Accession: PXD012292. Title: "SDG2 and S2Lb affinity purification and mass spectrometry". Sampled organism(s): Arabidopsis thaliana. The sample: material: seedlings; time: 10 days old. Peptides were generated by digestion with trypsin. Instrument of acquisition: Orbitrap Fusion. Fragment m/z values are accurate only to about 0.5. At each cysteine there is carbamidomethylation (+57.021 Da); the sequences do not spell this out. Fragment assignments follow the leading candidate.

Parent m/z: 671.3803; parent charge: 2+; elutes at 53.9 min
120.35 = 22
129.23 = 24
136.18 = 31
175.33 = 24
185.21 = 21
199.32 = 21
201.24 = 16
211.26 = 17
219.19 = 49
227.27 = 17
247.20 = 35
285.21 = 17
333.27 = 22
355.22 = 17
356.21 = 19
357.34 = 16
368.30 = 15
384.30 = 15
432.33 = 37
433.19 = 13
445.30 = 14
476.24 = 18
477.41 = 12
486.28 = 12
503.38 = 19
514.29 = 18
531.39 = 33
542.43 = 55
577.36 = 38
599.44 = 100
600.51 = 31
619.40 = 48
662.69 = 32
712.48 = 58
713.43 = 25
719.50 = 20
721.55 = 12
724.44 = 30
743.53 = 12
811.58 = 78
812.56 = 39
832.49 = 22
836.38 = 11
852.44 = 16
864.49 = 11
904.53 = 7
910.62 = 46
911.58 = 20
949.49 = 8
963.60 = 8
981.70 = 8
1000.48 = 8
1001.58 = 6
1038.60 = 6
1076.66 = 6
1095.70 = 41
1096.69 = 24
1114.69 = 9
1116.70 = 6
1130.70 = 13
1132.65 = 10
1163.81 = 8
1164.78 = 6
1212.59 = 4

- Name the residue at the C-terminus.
  That is lysine (K).

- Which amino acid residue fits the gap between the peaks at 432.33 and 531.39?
  A residue mass of 99.07, that of valine (V), matches the observed gap of 99.06.

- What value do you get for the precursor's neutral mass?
  1340.746 Da [(m/z − 1.00728) × 2].

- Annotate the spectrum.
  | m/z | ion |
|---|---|
| 129.23 | y1-H2O |
| 219.19 | a2 |
| 247.20 | b2 |
| 432.33 | b4 |
| 433.19 | b4 13C |
| 445.30 | y5 |
| 503.38 | a5 |
| 514.29 | b5-NH3 |
| 531.39 | b5 |
| 542.43 | y6 |
| 599.44 | y7 |
| 600.51 | y7 13C |
| 662.69 | parent-H2O++ |
| 712.48 | y8 |
| 713.43 | y8 13C |
| 743.53 | b7 |
| 811.58 | y9 |
| 812.56 | y9 13C |
| 910.62 | y10 |
| 911.58 | y10 13C |
| 1038.60 | y11 |
| 1095.70 | y12 |
| 1096.69 | y12 13C |

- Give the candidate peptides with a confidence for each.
  VFGQVVIGPPGSGK - high

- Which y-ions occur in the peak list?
  y5, y6, y7, y8, y9, y10, y11 and y12.

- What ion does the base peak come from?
  Identity of m/z 599.44: y7 - the last 7 residues (GPPGSGK), charge 1+.